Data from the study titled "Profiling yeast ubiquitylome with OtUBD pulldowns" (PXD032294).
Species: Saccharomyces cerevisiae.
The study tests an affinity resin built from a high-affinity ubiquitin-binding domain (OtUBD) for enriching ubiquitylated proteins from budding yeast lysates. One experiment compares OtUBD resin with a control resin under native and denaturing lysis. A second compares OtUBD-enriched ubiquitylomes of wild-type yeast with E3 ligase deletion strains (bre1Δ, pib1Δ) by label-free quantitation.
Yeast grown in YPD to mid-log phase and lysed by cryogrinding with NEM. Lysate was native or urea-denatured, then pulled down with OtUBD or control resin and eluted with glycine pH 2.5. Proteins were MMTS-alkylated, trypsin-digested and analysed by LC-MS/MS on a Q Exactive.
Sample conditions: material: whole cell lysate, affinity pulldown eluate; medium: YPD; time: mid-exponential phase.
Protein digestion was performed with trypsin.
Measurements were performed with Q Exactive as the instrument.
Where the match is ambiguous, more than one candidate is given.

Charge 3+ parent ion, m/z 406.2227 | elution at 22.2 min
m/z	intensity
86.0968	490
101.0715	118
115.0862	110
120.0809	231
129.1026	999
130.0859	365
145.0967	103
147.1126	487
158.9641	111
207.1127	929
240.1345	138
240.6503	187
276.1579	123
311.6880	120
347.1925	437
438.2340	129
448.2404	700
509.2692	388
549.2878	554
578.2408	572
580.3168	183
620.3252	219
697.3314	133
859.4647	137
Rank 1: QTKPAAATTAEK
Chance of being right: 0.99
Calculated monoisotopic mass: 1215.6459 Da; Error: +0.3 ppm; Bonds covered: 6 of 11; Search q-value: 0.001; Protein: Flavoprotein-like protein YCP4 (YCP4, P25349); Measured neutral mass: 1215.646 Da; Order not fixed by the main ion series: Q1-A6
Peak labels: 101.0715 a1; 129.1026 y1-H2O; 130.0859 y1-NH3; 147.1126 y1; 240.1345 int(PAA); 276.1579 y2; 347.1925 y3; 438.2340 b4-NH3; 448.2404 y4; 509.2692 b5-NH3; 549.2878 y5; 620.3252 y6